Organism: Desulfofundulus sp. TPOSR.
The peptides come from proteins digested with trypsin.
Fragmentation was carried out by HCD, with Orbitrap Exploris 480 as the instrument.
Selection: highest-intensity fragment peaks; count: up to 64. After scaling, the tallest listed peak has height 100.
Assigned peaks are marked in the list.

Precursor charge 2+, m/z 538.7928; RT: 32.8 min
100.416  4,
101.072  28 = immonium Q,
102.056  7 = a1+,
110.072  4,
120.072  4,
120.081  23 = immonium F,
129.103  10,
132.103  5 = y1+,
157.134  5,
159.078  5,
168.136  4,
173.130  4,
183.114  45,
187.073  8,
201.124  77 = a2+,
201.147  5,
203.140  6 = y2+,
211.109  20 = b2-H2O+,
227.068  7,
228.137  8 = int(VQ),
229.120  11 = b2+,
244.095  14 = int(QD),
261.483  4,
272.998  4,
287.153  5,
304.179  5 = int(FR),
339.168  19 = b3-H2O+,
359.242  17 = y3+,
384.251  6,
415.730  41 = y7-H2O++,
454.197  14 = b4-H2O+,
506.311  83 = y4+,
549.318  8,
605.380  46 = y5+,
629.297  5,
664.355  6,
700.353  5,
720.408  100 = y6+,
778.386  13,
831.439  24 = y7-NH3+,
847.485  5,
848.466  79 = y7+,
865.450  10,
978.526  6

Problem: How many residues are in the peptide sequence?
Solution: It contains 9 residues.

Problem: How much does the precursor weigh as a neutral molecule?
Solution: It is 1075.571 Da, since (m/z − 1.00728) × 2 gives that value.

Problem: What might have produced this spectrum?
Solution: EVQDVFRAL (confident, 99%)

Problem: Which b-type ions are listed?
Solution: b2.

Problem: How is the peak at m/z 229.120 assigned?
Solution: The peak at m/z 229.120 is assigned to b2+, which represents the first 2 residues (EV), charge 1+.

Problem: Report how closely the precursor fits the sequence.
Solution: Error +4.5 ppm vs. calculated m/z 538.7904.